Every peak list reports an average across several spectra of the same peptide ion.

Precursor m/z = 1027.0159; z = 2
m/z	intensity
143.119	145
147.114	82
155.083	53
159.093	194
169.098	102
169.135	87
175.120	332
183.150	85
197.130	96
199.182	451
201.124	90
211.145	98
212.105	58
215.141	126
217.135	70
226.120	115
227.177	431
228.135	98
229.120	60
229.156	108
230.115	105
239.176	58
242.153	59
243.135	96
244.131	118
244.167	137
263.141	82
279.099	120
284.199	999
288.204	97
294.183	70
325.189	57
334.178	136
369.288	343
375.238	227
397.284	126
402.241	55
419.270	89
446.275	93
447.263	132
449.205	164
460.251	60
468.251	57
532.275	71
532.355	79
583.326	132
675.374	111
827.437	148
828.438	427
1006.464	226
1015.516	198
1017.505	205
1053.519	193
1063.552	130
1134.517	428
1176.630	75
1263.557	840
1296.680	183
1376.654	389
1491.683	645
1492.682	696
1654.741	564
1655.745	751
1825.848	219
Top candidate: LLGLYDIEQCWVCAASLR - probable
Modified residues: none; Formula: C92H145N23O26S2; Calculated monoisotopic mass: 2052.0173 Da; Bond coverage: 8 of 17; Organism: Escherichia coli; Stretches of unproven order: Y5-D6, I7-A14
Marked peaks: 175.120: y1, 288.204: y2, 375.238: y3, 446.275: y4, 227.177: b2, 284.199: b3, 397.284: b4, 675.374: b6, 199.182: a2, 369.288: a4, 212.105: int AAS-H2O, 230.115: int AAS, 334.178: int GLY, 447.263: int LGLY, 449.205: int GLYD, 159.093: W immonium

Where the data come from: The sample was taken from Escherichia coli. Fragmented using HCD.